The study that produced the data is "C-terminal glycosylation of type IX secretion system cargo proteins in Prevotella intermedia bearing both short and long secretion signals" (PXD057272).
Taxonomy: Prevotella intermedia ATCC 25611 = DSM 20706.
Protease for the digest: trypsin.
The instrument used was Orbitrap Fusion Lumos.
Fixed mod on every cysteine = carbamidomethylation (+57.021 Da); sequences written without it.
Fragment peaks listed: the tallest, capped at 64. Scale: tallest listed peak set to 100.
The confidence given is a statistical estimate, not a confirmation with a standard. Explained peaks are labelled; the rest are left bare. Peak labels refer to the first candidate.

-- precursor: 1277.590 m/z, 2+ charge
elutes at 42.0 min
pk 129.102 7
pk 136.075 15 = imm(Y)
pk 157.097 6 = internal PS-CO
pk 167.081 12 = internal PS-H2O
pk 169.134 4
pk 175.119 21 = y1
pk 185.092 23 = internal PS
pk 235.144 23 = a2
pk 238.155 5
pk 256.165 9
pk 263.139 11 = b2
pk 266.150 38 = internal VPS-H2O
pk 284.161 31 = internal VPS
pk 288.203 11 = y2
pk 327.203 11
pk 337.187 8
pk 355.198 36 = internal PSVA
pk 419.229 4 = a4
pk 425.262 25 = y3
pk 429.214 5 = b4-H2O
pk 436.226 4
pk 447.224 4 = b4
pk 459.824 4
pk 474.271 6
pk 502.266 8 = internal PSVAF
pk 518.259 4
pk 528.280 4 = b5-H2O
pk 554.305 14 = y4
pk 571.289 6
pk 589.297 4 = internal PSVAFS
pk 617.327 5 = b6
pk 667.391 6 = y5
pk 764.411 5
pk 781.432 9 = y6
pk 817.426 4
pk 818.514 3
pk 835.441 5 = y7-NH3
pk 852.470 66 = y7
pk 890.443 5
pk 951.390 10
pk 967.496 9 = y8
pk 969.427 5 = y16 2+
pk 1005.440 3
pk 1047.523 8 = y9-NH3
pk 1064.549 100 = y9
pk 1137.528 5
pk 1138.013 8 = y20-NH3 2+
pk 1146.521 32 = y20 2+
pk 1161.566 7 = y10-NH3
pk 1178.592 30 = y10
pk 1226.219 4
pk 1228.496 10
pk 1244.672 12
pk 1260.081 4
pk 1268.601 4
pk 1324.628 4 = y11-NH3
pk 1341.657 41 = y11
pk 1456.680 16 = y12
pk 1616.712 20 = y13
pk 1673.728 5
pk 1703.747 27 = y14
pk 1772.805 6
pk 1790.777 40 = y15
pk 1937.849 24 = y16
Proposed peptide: YVPSVAFSSCDYNPDANLEHLR (99%)
Calculated mass: 2553.1594 Da
Share of listed intensity explained: 84%
Bonds covered: 18 of 21
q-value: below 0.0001
Measured neutral mass: 2553.165 Da